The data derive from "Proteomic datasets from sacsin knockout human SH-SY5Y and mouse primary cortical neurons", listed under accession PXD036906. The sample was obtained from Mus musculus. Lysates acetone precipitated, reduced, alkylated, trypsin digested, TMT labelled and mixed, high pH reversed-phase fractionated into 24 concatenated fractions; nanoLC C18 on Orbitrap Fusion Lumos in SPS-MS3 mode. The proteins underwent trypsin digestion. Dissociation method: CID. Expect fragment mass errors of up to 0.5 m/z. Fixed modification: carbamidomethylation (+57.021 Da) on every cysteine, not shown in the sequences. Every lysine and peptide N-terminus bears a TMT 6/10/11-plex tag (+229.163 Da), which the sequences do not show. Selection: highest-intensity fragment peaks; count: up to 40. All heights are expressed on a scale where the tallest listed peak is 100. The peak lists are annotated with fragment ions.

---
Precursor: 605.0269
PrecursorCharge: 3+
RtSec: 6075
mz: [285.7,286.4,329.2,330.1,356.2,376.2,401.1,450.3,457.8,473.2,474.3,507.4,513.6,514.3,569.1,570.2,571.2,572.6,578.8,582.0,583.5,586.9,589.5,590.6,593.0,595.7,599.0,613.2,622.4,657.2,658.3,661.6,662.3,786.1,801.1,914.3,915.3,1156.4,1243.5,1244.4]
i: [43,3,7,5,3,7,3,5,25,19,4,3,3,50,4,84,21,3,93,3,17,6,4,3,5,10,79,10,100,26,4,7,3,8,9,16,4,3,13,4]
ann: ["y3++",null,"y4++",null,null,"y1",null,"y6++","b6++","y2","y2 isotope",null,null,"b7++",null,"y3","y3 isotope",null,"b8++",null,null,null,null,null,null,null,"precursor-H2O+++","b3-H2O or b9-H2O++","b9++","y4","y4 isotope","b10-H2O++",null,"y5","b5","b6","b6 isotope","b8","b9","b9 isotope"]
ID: QICAVILESPPK [99%]
Modifications: only the fixed ones
Molecular formula: C76[13C]8H143N17[15N]2O22S
Calculated monoisotopic mass: 1812.0585 Da
Matched intensity: 89%
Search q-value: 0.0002
Protein: Poly(rC)-binding protein 4 (Pcbp4, P57724)
Position in protein: 165-176
Protein's organism: Mus musculus